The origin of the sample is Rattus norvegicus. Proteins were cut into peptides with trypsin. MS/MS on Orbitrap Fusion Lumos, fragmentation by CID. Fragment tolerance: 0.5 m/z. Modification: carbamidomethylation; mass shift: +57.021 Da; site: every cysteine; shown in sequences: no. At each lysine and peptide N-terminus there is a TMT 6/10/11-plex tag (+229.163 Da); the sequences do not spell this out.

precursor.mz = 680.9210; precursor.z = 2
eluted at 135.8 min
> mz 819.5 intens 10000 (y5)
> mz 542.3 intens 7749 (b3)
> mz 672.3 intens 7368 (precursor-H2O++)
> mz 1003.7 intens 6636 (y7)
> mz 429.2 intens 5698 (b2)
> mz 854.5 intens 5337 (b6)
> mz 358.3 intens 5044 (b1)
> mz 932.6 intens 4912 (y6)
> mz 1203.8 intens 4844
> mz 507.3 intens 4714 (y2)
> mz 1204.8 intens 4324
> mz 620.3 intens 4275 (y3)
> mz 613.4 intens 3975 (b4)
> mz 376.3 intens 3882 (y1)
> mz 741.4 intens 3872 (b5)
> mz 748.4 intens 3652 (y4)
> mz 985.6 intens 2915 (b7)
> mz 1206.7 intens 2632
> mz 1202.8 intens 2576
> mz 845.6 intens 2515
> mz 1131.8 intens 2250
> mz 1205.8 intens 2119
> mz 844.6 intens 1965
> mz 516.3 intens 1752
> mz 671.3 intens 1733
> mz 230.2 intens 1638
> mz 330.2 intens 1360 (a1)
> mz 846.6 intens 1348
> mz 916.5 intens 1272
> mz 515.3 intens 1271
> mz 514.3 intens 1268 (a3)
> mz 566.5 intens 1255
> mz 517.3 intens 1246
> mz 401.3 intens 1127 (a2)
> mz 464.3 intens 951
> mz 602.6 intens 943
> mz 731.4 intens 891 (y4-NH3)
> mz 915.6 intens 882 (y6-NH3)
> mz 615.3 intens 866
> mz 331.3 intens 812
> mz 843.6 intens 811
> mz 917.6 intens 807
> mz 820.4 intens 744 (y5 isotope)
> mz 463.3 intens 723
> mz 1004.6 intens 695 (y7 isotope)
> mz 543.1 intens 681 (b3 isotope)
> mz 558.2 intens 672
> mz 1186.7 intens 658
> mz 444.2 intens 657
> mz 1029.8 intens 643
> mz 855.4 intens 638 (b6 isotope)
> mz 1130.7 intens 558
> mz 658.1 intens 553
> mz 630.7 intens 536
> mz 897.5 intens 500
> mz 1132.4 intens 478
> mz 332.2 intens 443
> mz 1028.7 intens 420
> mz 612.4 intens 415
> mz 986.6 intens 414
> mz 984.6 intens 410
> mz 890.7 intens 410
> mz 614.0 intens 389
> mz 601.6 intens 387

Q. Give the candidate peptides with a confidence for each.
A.
1) QAIAQLMK, 99%

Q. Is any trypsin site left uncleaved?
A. No site was missed.

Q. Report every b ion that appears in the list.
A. b1, b2, b3, b4, b5, b6 and b7.